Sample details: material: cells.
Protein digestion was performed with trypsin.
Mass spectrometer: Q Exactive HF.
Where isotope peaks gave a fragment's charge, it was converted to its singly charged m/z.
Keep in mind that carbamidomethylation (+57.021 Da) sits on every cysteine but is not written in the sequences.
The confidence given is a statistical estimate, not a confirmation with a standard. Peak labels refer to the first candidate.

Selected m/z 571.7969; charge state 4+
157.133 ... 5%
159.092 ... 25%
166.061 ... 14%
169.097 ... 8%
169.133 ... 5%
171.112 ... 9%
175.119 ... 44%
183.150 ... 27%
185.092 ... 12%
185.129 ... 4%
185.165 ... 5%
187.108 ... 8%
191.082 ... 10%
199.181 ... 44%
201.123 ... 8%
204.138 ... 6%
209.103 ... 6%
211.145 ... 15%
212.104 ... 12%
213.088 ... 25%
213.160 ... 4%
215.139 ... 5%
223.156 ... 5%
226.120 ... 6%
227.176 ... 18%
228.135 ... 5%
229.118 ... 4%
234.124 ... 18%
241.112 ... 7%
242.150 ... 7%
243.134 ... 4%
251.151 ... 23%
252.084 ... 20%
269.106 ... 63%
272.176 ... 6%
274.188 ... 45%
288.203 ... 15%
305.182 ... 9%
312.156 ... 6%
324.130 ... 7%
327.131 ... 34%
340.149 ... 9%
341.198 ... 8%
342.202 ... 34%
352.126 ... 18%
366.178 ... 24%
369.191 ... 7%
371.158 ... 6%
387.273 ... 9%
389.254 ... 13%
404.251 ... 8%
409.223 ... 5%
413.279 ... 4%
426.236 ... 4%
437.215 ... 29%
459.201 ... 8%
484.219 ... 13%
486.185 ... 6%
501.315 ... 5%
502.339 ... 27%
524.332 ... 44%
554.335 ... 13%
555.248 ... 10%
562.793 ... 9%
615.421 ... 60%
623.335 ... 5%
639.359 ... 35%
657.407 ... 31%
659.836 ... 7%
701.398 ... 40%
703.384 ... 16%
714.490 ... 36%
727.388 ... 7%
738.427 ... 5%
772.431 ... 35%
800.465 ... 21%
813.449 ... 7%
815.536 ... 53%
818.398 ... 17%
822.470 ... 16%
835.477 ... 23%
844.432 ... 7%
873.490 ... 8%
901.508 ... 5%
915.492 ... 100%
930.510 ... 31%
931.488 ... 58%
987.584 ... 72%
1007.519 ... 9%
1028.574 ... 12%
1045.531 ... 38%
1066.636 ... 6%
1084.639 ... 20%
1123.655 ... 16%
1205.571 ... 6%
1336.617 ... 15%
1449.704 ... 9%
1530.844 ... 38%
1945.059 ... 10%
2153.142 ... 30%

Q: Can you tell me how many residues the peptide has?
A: Its length is 19 residues.

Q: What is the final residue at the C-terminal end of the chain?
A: That is arginine (R).

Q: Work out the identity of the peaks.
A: 269.11 is b2, 524.33 is y4, 175.12 is y1, 1530.84 is y13, 639.36 is y5, 2153.14 is y18, 159.09 is imm. W, 835.48 is y7, 822.47 is y14 2+, 1336.62 is b11, 288.20 is y2, 1945.06 is y16, 1449.70 is b12, 340.15 is b3, 387.27 is y3, 241.11 is a2, 324.13 is int HAD, 813.45 is y14-H2O 2+, 312.16 is int PVD, 738.43 is y6

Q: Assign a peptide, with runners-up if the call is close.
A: MHADWLAERPELPVDHVLR
P(correct): 0.99

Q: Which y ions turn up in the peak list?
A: y1, y2, y3, y4, y5, y6, y7, y13, y14, y16 and y18.

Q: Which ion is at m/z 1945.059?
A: At m/z 1945.059: y16, corresponding to the last 16 residues (DWLAERPELPVDHVLR), charge 1+.

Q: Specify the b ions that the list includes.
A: b2, b3, b11 and b12.